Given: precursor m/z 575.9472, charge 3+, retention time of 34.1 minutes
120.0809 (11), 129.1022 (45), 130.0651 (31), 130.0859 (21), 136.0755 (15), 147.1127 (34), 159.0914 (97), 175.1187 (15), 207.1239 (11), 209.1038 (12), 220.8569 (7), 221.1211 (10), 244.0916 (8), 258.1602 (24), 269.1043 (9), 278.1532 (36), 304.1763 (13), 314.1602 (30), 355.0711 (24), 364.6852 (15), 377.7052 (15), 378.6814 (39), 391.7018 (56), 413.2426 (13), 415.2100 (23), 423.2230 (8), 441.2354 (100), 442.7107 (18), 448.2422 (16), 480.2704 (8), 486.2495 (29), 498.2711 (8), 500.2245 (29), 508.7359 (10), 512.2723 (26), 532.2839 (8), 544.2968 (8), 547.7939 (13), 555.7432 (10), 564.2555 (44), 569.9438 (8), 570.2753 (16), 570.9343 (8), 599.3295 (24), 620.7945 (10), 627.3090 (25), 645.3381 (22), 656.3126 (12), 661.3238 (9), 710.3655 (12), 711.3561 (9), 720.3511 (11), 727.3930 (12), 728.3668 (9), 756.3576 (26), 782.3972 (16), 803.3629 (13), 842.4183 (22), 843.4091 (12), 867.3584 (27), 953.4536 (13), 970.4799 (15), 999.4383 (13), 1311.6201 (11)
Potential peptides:
1. RFHWEQDQIAHMK - 0.99
Modifications: none
Cleavages seen: 11 of 12
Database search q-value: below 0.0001
Taxon: Homo sapiens
Residues whose order the peaks leave open: R1-F2
Matched peaks: 147.1127 [y1], 278.1532 [y2], 415.2100 [y3], 486.2495 [y4], 599.3295 [y5], 727.3930 [y6], 842.4183 [y7], 970.4799 [y8], 304.1763 [b2], 441.2354 [b3], 221.1211 [b3^2], 627.3090 [b4], 314.1602 [b4^2], 756.3576 [b5], 378.6814 [b5^2], 442.7107 [b6^2], 999.4383 [b7], 500.2245 [b7^2], 564.2555 [b8^2], 620.7945 [b9^2], 1311.6201 [b10], 656.3126 [b10^2], 129.1022 [y1-H2O], 130.0859 [y1-NH3], 710.3655 [y6-NH3], 953.4536 [y8-NH3], 423.2230 [b3-H2O], 555.7432 [b8-NH3^2], 413.2426 [a3], 728.3668 [a5], 569.9438 [precursor-H2O^3], 570.2753 [precursor-NH3^3], 209.1038 [int AH], 244.0916 [int QD], 269.1043 [int HM], 120.0809 [F immonium], 159.0914 [W immonium]

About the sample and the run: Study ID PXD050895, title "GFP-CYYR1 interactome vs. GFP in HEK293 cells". In terms of species, the sample is from Homo sapiens. Experimental condition: strain: HEK293; material: cell lysate; extract: GFP-Trap affinity pull-down. Enzyme used for proteolysis: trypsin. Which instrument and fragmentation? Q Exactive HF-X and HCD.